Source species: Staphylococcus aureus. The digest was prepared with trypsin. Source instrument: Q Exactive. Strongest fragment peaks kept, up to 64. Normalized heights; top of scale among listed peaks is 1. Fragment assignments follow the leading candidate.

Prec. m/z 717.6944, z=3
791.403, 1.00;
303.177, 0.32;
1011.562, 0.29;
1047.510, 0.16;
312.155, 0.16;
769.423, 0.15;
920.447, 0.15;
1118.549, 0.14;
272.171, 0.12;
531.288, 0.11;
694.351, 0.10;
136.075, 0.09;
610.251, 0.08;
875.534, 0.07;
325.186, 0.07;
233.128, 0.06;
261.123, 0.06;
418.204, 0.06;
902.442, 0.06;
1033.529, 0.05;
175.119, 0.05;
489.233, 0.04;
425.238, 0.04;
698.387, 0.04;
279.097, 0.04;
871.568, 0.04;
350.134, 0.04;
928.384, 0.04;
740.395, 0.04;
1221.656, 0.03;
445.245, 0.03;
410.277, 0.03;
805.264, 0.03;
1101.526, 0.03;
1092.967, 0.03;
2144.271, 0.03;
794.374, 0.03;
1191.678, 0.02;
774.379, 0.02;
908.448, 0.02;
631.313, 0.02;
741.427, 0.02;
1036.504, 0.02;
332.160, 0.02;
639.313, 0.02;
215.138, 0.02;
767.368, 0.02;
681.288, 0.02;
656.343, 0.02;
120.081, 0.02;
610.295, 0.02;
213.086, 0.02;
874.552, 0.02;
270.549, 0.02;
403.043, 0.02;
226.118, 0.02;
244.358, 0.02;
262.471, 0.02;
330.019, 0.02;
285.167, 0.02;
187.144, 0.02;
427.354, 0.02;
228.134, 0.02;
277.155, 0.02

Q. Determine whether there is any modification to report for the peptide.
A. None.

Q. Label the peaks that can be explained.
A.
175.119,y1 +R
303.177,y2 +Q
418.204,y3 +D
531.288,y4 +I
694.351,y5 +Y
791.403,y6 +P
920.447,y7 +E
1033.529,y8 +L
610.295,y10^2 +DA
325.186,b3 +LPN
698.387,b6 +LPY
769.423,b7 +A
1047.510,b9 +YD
1118.549,b10 +A
285.167,y2-18
774.379,y6-17
902.442,y7-18
1101.526,b10-17
741.427,a7
228.134,internal NL
233.128,internal PY-28
261.123,internal PY
277.155,internal YI
279.097,internal YD
332.160,internal PYA
350.134,internal AYD
445.245,internal LPYA
489.233,internal PYID
610.251,internal PYAYD
656.343,internal PNLPYA
681.288,internal PYAYDA
136.075,Imm-Y

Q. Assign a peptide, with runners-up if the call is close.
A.
- LPNLPYAYDALEPYIDQR, probability 99%

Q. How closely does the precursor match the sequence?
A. Expected m/z 717.6967; deviation -3.3 ppm.